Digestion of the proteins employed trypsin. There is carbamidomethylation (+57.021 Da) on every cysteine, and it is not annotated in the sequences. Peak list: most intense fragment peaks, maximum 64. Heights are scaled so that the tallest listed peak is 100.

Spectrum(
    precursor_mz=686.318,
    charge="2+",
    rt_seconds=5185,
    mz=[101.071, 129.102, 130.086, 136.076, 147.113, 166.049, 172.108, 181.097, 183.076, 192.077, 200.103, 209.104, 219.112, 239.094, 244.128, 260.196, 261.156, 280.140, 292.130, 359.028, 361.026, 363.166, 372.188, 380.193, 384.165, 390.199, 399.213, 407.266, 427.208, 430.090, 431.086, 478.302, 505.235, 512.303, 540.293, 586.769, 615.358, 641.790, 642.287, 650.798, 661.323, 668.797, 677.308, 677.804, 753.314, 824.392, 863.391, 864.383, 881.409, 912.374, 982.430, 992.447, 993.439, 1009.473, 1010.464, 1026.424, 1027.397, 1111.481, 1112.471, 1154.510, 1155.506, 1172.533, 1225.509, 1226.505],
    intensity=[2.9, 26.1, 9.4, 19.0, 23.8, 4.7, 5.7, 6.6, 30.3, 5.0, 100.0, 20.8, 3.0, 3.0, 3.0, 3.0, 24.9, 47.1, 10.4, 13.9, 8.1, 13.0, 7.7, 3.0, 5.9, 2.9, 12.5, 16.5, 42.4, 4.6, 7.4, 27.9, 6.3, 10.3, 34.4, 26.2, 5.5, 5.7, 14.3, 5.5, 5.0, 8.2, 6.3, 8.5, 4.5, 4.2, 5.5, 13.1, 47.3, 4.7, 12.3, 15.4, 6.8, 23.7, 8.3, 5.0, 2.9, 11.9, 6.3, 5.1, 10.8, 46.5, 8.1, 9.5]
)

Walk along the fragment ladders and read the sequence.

The precursor has m/z 686.318 and charge 2+, which gives a neutral mass of 1370.621 Da.

Start at 19.018 (water plus a proton) and follow the y series from the C-terminus:
y1 147.113: +128.095 = K
y2 261.156: +114.043 = N
y3 390.199: +129.043 = E
y5 661.323: +271.124 = a gap that fits D + R (order open)
y6 824.392: +163.069 = Y
y7 881.409: +57.017 = G
y8 1009.473: +128.064 = Q
y9 1172.533: +163.060 = Y
From: last y ion; to: whole peptide (MH+); difference: 199.10 = a gap that fits A + Q (order open)

b series | from N-terminus | start H+ (1.007):
b2 200.103: +199.096 = a gap that fits A + Q (order open)
b3 363.166: +163.063 = Y
b? 982.430: +619.264 = a stretch that the mass alone does not identify
b? 1111.481: +129.051 = E
b? 1225.509: +114.028 = N
MH+ less water exceeds the last b ion by 128.11, corresponding to K

The steps fix [199.096]YQGY[271.124]ENK, where a mass stands for residues that they leave open.

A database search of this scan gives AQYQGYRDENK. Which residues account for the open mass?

199.096 Da is AQ, whose residues add up to 199.096.
271.124 Da is RD, whose residues add up to 271.128.
The peptide's calculated mass is 1370.621 Da.

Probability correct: 99%
Explained peaks:
101.071 → imm(Q)
129.102 → y1-H2O+
130.086 → y1-NH3+
136.076 → imm(Y)
147.113 → y1+
172.108 → a2+
183.076 → b2-NH3+
200.103 → b2+
244.128 → y2-NH3+
261.156 → y2+
292.130 → QY internal
363.166 → b3+
372.188 → y3-H2O+
390.199 → y3+
505.235 → y8++
586.769 → y9++
641.790 → y10-H2O++
642.287 → y10-NH3++
650.798 → y10++
661.323 → y5+
677.308 → p-H2O++
677.804 → p-NH3++
824.392 → y6+
863.391 → y7-H2O+
864.383 → y7-NH3+
881.409 → y7+
982.430 → b8+
992.447 → y8-NH3+
1009.473 → y8+
1111.481 → b9+
1154.510 → y9-H2O+
1155.506 → y9-NH3+
1172.533 → y9+
1225.509 → b10+
1226.505 → b10+ iso1